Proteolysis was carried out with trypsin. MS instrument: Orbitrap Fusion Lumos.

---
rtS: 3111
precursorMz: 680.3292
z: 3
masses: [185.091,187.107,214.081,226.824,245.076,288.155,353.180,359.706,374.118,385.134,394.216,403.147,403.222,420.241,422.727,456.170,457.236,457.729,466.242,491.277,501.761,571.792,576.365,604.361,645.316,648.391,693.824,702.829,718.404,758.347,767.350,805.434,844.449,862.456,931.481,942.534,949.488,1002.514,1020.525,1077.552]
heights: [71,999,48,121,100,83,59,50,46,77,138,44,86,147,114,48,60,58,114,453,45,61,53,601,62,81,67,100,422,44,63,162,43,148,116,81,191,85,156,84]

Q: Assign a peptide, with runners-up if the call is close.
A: [+304.2071]-DALNSGSAGTEDEVTTPA
Confidence: 99%
Runners-up: n/a

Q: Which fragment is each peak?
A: 187.107 y2, 288.155 y3, 420.241 b1, 491.277 b2, 604.361 b3, 718.404 b4, 805.434 b5, 862.456 b6, 949.488 b7, 1020.525 b8, 1077.552 b9, 844.449 b6-H2O, 931.481 b7-H2O, 1002.514 b8-H2O, 576.365 a3, 245.076 internal ED, 374.118 internal EDE, 403.147 internal GTED

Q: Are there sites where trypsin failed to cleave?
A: Zero missed sites.